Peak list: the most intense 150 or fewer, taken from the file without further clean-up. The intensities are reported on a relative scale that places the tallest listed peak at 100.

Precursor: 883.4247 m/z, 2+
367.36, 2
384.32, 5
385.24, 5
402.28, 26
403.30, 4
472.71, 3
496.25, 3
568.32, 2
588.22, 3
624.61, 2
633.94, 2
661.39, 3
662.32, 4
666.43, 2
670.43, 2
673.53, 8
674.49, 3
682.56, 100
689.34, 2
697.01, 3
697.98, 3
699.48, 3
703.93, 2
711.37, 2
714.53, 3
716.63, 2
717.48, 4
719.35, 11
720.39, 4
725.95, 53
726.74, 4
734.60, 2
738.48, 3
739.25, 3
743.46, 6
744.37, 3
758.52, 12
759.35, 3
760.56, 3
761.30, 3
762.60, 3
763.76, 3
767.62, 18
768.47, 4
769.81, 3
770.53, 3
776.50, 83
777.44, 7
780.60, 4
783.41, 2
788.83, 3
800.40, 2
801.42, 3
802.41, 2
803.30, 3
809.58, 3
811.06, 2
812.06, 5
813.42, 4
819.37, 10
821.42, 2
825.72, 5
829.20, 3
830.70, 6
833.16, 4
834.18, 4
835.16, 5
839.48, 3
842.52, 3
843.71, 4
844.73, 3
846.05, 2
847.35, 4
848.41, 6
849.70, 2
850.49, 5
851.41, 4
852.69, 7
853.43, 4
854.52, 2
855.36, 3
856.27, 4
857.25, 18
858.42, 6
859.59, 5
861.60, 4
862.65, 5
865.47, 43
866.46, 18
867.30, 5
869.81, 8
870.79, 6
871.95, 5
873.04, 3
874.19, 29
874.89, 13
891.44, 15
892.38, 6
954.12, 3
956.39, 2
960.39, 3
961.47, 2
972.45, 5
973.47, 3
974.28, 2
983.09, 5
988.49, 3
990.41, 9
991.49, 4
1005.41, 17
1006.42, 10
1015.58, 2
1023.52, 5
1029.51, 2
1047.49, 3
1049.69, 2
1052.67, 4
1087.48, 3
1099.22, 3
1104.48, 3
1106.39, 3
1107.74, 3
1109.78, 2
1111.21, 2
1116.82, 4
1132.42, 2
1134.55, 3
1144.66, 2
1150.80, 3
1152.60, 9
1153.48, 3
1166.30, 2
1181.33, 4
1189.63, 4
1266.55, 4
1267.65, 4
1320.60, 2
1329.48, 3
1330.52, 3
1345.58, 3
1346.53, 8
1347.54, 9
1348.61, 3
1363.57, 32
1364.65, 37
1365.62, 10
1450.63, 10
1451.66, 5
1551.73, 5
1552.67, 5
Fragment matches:
| m/z | ion |
|---|---|
| 402.28 | y4 |
| 662.32 | y6 |
| 719.35 | y7 |
| 1005.41 | y10 |
| 1152.60 | y11 |
| 1266.55 | y12 |
| 1363.57 | y13 |
| 682.56 | y13++ |
| 1450.63 | y14 |
| 725.95 | y14++ |
| 1551.73 | y15 |
| 761.30 | b7 |
| 990.41 | b9 |
| 1047.49 | b10 |
| 1104.48 | b11 |
| 1364.65 | b13 |
| 1345.58 | y13-H2O |
| 767.62 | y15-H2O++ |
| 972.45 | b9-H2O |
| 1029.51 | b10-H2O |
| 1087.48 | b11-NH3 |
| 1347.54 | b13-NH3 |
| 776.50 | y8 or y15++ |
| 874.19 | prec-H2O++ |
| 720.39 | y7 iso1 |
| 991.49 | b9 iso1 |
| 1006.42 | y10 iso1 |
| 1153.48 | y11 iso1 |
| 1267.65 | y12 iso1 |
| 1348.61 | b13-NH3 iso1 |
| 1365.62 | b13 iso1 |
| 1451.66 | y14 iso1 |
| 1552.67 | y15 iso1 |
Match: TITSPNFDNGGPYPTGK, probability 0.95
Monoisotopic mass: 1764.8319 Da
Precursor error: +1.7 ppm
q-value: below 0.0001
Measured neutral mass: 1764.835 Da
Order not fixed by the main ion series: T1-I2, D8-N9, P12-Y13, P14-K17

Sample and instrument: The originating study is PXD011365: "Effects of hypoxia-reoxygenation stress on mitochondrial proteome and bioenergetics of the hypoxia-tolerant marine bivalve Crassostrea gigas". Source species: Magallana gigas. Sample details: material: gill mitochondria; extract: phosphoprotein-enriched mitochondrial proteins. The peptides result from digestion with trypsin. Fragmentation mode: CID. The fragment scans are low resolution (about ±0.5 m/z).